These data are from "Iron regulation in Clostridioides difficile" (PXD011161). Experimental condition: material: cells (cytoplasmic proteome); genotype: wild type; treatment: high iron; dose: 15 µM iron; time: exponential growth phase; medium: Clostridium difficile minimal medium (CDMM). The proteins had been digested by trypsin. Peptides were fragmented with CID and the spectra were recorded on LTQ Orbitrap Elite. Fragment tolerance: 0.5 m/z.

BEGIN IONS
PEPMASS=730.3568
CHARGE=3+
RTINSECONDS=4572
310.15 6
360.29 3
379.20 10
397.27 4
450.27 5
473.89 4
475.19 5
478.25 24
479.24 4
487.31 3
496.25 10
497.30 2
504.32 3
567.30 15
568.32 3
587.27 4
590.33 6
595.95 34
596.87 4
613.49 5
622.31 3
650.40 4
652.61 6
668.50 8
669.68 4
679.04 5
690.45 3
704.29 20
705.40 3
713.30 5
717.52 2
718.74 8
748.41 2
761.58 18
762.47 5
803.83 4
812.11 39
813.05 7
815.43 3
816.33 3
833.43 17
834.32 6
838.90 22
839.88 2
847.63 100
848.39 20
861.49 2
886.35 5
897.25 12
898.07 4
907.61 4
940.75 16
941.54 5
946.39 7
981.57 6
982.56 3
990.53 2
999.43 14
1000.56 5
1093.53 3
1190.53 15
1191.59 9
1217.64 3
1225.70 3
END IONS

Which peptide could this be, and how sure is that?
[Gln->pyro-Glu]-QVVSVATAM[Oxidation]IPFLENDDANR
Certainty: 99%
Close rivals: -

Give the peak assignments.
310.15 b3 | 360.29 y3 | 379.20 b4-H2O | 397.27 b4 | 475.19 y4 | 478.25 b5-H2O | 496.25 b5 | 497.30 b5 isotope | 567.30 b6 | 568.32 b6 isotope | 590.33 y5 | 595.95 y10++ | 622.31 b12++ | 650.40 b7-H2O | 679.04 b13++ | 704.29 y6 | 705.40 y6 isotope | 761.58 y13++ | 812.11 y14++ | 816.33 y7-NH3 | 833.43 y7 | 834.32 y7 isotope | 847.63 y15++ | 886.35 b9 | 897.25 y16++ | 940.75 y17++ | 946.39 y8 | 999.43 b10 | 1000.56 b10 isotope | 1093.53 y9 | 1190.53 y10 | 1191.59 y10 isotope